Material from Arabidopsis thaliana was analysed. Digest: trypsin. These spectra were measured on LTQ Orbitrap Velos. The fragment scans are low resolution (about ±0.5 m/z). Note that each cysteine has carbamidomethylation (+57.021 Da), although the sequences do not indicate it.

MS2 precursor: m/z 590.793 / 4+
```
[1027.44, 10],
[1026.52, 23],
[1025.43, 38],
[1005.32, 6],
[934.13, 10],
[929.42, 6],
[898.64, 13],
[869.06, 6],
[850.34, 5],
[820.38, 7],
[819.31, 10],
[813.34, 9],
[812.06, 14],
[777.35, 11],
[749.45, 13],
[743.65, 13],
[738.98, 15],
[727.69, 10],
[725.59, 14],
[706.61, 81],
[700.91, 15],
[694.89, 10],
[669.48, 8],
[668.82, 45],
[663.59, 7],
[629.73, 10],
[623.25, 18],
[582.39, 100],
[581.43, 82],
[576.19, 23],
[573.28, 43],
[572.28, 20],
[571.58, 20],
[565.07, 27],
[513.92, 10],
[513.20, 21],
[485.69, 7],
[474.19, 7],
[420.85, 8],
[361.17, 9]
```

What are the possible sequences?
NELHAPDESERLESENHLLK
Confidence: near certain, 99%

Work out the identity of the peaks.
420.85 = y7(2+); 623.25 = y16(3+); 663.59 = b17(3+); 668.82 = y17(3+); 706.61 = y18(3+); 727.69 = y12(2+); 738.98 = b19(3+); 749.45 = y19(3+) or a7; 777.35 = b7; 850.34 = y14(2+); 869.06 = b15(2+); 898.64 = y15(2+); 934.13 = y16(2+)

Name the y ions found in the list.
y7, y12, y14, y15, y16, y17 and y18.

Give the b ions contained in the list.
b7, b15, b17 and b19.

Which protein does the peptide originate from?
Uncharacterized protein (AN1_LOCUS10104, A0A654EZE2), residues 431 to 450 (not unique: other genes encoding it, 5).